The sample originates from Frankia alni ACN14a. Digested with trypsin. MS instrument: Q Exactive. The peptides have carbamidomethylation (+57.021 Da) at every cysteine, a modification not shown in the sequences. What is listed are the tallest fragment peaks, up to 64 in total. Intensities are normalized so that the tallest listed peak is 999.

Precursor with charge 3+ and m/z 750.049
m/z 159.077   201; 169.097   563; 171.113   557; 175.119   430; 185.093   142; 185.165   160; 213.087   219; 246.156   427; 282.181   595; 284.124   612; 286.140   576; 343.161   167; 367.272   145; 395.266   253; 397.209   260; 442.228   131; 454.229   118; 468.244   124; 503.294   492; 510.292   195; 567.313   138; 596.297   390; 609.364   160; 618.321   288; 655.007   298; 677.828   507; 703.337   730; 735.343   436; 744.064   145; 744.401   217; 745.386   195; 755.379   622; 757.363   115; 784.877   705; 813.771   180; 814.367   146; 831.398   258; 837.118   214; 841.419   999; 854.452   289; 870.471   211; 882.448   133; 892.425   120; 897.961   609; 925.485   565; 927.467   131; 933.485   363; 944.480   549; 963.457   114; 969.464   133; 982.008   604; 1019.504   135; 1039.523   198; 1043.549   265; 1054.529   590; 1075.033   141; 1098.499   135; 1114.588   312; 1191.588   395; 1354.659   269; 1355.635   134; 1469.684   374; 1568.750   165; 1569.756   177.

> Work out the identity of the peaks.
y1 (175.119), y4 (503.294), y5 (618.321), y6 (755.379), y7 (854.452), y8 (925.485), y9 (1054.529), y10 (1191.588), y10++ (596.297), y11 (1354.659), y11++ (677.828), y12 (1469.684), y12++ (735.343), y13 (1568.750), y13++ (784.877), y14++ (841.419), y15++ (897.961), y16++ (933.485), y17++ (982.008), y17+++ (655.007), y18++ (1039.523), y19++ (1075.033), b2 (171.113), b3 (286.140), b5 (454.229), b6 (567.313), int. PA (169.097), int. DP-CO (185.093), int. DP (213.087), int. PAL (282.181), int. ADP (284.124), int. PALL (395.266), int. DPAL (397.209), int. PALLVD (609.364), y13 isotope (1569.756)

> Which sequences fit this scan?
VADPALLVDYHEAVHDQTVR - near certain, 99%